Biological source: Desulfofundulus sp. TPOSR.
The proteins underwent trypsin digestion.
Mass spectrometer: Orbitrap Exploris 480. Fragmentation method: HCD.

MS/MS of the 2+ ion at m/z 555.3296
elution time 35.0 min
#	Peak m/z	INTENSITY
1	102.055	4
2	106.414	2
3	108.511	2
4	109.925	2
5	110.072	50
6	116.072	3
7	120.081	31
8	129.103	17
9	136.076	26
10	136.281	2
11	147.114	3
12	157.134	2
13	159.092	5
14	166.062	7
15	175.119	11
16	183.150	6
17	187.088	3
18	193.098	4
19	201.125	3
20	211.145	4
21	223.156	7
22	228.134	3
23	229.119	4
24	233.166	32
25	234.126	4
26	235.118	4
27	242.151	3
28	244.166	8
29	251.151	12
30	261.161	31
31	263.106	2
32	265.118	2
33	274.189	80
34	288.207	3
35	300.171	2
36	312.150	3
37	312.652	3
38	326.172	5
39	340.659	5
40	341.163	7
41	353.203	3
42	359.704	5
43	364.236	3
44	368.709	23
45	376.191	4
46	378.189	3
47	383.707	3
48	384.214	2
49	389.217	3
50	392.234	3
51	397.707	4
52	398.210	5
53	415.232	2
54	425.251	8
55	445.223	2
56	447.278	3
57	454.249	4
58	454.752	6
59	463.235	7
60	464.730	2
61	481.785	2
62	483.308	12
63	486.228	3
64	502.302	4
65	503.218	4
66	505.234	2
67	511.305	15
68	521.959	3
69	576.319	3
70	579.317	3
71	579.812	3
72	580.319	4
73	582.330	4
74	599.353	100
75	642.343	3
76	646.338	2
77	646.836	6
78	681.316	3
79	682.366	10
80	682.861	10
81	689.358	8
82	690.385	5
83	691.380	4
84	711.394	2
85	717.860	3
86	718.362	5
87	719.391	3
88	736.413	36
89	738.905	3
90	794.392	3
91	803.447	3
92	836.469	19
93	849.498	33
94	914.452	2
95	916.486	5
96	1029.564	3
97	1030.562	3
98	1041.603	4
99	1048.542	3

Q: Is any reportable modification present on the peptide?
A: No modifications to list.

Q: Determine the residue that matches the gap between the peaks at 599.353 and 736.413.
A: It works out to 137.060, which fits histidine (H) (residue mass 137.059).

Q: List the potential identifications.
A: FIIHPLDVR
Reliability: 0.99

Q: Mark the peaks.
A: 175.12: y1 | 274.19: y2 | 389.22: y3 | 502.30: y4 | 599.35: y5 | 736.41: y6 | 368.71: y6++ | 849.50: y7 | 425.25: y7++ | 261.16: b2 | 511.31: b4 | 836.47: b7 | 582.33: y5-NH3 | 719.39: y6-NH3 | 359.70: y6-H2O++ | 233.17: a2 | 483.31: a4 | 183.15: internal-PL-CO | 201.13: internal-LD-CO | 211.15: internal-PL | 223.16: internal-IH-CO | 229.12: internal-LD | 235.12: internal-HP | 251.15: internal-IH | 326.17: internal-PLD | 364.24: internal-IIH | 463.24: internal-HPLD | 110.07: Imm-H | 120.08: Imm-F